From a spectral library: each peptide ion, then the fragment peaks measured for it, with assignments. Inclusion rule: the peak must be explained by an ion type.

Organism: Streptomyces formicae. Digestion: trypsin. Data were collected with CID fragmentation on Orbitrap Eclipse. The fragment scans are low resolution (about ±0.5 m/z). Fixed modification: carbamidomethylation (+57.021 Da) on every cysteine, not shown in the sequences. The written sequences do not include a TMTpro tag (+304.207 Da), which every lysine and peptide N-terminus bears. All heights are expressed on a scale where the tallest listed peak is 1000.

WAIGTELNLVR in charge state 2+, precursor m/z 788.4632
m/z: 451.2 Int.: 830 y8++;
m/z: 463.3 Int.: 436 a1+;
m/z: 491.2 Int.: 1000 b1+;
m/z: 492.3 Int.: 312 b1+ M+1;
m/z: 562.3 Int.: 894 b2+;
m/z: 614.4 Int.: 579 y5+;
m/z: 615.4 Int.: 294 y5+ M+1;
m/z: 675.5 Int.: 815 b3+;
m/z: 715.4 Int.: 293 b4-NH3+;
m/z: 732.3 Int.: 408 b4+;
m/z: 901.4 Int.: 760 y8+;
m/z: 962.4 Int.: 321 b6+;
m/z: 1014.5 Int.: 356 y9+;
m/z: 1085.6 Int.: 640 y10+
Probability: 99%

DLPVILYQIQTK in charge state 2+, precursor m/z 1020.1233
m/z: 420.2 Int.: 482 b1+;
m/z: 451.3 Int.: 185 y1+;
m/z: 533.4 Int.: 403 b2+;
m/z: 552.4 Int.: 254 y2+;
m/z: 630.4 Int.: 63 b3+;
m/z: 662.4 Int.: 75 y3-H2O+;
m/z: 663.4 Int.: 115 y3-NH3+;
m/z: 680.5 Int.: 373 y3+;
m/z: 701.5 Int.: 87 a4+;
m/z: 729.5 Int.: 384 b4+;
m/z: 793.5 Int.: 311 y4+;
m/z: 814.5 Int.: 63 a5+;
m/z: 842.5 Int.: 509 b5+;
m/z: 843.6 Int.: 56 b5+ M+1;
m/z: 903.6 Int.: 60 y5-H2O+;
m/z: 904.5 Int.: 122 y5-NH3+;
m/z: 905.5 Int.: 67 y5-NH3+ M+1;
m/z: 921.6 Int.: 287 y5+;
m/z: 927.6 Int.: 37 a6+;
m/z: 955.6 Int.: 618 b6+;
m/z: 956.6 Int.: 79 b6+ M+1;
m/z: 1084.6 Int.: 607 y6+;
m/z: 1085.7 Int.: 78 y6+ M+1;
m/z: 1118.7 Int.: 385 b7+;
m/z: 1119.7 Int.: 52 b7+ M+1;
m/z: 1197.8 Int.: 541 y7+;
m/z: 1198.7 Int.: 77 y7+ M+1;
m/z: 1246.8 Int.: 433 b8+;
m/z: 1247.7 Int.: 70 b8+ M+1;
m/z: 1310.8 Int.: 459 y8+;
m/z: 1311.8 Int.: 70 y8+ M+1;
m/z: 1359.9 Int.: 457 b9+;
m/z: 1360.8 Int.: 65 b9+ M+1;
m/z: 1487.9 Int.: 269 b10+;
m/z: 1507.0 Int.: 1000 y10+;
m/z: 1508.0 Int.: 177 y10+ M+1;
m/z: 1570.9 Int.: 51 b11-H2O+;
m/z: 1588.9 Int.: 166 b11+;
m/z: 1620.0 Int.: 425 y11+
Probability: 99%

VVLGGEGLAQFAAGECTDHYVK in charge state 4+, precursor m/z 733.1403
m/z: 451.3 Int.: 395 y1+;
m/z: 550.4 Int.: 104 y2+;
m/z: 613.9 Int.: 130 y7++;
m/z: 673.3 Int.: 68 b4+;
m/z: 678.4 Int.: 193 y8++;
m/z: 688.4 Int.: 1000 b11++;
m/z: 706.8 Int.: 892 y9++;
m/z: 742.3 Int.: 248 y10++;
m/z: 759.4 Int.: 331 b13++;
m/z: 777.9 Int.: 479 y11++;
m/z: 788.4 Int.: 134 b14++;
m/z: 851.4 Int.: 356 y12++;
m/z: 859.5 Int.: 73 b6+;
m/z: 915.4 Int.: 166 y13++;
m/z: 916.5 Int.: 366 b7+;
m/z: 917.5 Int.: 68 b7+ M+1;
m/z: 951.4 Int.: 201 y14++;
m/z: 1029.7 Int.: 120 b8+;
m/z: 1100.6 Int.: 103 b9+ or y17++
Probability: 99%

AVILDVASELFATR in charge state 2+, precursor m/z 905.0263
m/z: 348.2 Int.: 121 a1+;
m/z: 376.3 Int.: 494 b1+;
m/z: 475.3 Int.: 555 b2+;
m/z: 588.4 Int.: 516 b3+;
m/z: 701.5 Int.: 428 b4+;
m/z: 816.5 Int.: 837 b5+;
m/z: 823.5 Int.: 128 y7+;
m/z: 894.4 Int.: 158 y8+;
m/z: 896.1 Int.: 269 p-H2O++;
m/z: 986.6 Int.: 291 b7+;
m/z: 993.6 Int.: 1000 y9+;
m/z: 994.5 Int.: 224 y9+ M+1;
m/z: 1090.5 Int.: 133 y10-H2O+;
m/z: 1108.6 Int.: 543 y10+;
m/z: 1221.7 Int.: 828 y11+;
m/z: 1315.8 Int.: 197 b10+;
m/z: 1334.7 Int.: 771 y12+;
m/z: 1335.7 Int.: 141 y12+ M+1;
m/z: 1433.8 Int.: 737 y13+;
m/z: 1434.8 Int.: 164 y13+ M+1
Probability: 99%

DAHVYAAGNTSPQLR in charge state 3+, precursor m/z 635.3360
m/z: 300.7 Int.: 73 y5++;
m/z: 314.6 Int.: 404 b3++;
m/z: 364.2 Int.: 540 b4++;
m/z: 420.2 Int.: 301 b1+;
m/z: 445.7 Int.: 557 b5++;
m/z: 481.3 Int.: 1000 b6++;
m/z: 491.3 Int.: 132 b2+;
m/z: 513.3 Int.: 268 y4+;
m/z: 516.8 Int.: 785 b7++;
m/z: 545.3 Int.: 362 b8++;
m/z: 589.2 Int.: 60 y11++;
m/z: 600.4 Int.: 390 y5+;
m/z: 601.3 Int.: 69 y5+ M+1;
m/z: 602.3 Int.: 320 b9++;
m/z: 628.3 Int.: 169 b3+;
m/z: 643.8 Int.: 41 b10-H2O++;
m/z: 652.8 Int.: 158 b10++;
m/z: 687.5 Int.: 153 b11-H2O++;
m/z: 696.3 Int.: 126 b11++;
m/z: 701.4 Int.: 164 y6+;
m/z: 702.4 Int.: 45 y6+ M+1;
m/z: 727.4 Int.: 104 b4+;
m/z: 742.9 Int.: 181 y14++;
m/z: 815.4 Int.: 198 y7+;
m/z: 816.4 Int.: 64 y7+ M+1;
m/z: 855.4 Int.: 112 y8-NH3+;
m/z: 865.4 Int.: 63 b14++;
m/z: 872.5 Int.: 586 y8+;
m/z: 873.5 Int.: 191 y8+ M+1;
m/z: 926.5 Int.: 69 y9-NH3+;
m/z: 943.5 Int.: 369 y9+;
m/z: 944.4 Int.: 99 y9+ M+1;
m/z: 997.5 Int.: 59 y10-NH3+;
m/z: 1014.6 Int.: 285 y10+;
m/z: 1015.5 Int.: 67 y10+ M+1;
m/z: 1177.6 Int.: 174 y11+;
m/z: 1178.5 Int.: 109 y11+ M+1
Probability: 99%